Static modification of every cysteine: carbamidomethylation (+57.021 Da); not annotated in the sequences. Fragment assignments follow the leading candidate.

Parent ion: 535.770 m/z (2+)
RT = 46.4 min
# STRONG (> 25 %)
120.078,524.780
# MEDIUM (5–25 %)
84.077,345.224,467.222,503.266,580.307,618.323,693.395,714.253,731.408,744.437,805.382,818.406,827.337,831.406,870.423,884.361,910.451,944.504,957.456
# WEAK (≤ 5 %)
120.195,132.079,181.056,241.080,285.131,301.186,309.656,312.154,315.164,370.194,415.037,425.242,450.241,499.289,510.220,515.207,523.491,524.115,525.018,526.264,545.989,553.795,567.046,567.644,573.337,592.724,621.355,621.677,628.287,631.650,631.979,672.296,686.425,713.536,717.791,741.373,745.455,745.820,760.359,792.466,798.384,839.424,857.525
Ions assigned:
515.207 y4
628.287 y5 +L
741.373 y6 +L
870.423 y7 +E
957.456 y8 +S
312.154 b3-H2O
425.242 b4-H2O
ID: ISELLTEHE
Confidence in the match: probable, 85%
Competing matches: another sequence or form [unlikely, 15%]
Formula: C46H75N11O18
Calculated mass: 1069.5292 Da
Matched intensity: 6%
Bonds covered: 5 of 8
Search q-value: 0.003
Precursor neutral mass: 1069.525 Da
Residues whose order the peaks leave open: T6-E9

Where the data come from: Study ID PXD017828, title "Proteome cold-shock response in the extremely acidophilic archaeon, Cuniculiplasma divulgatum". The sample was prepared from Cuniculiplasma divulgatum. Sample conditions: strain: S5 (JCM 30642T); material: cells; medium: modified DSMZ medium 88. Digest: trypsin.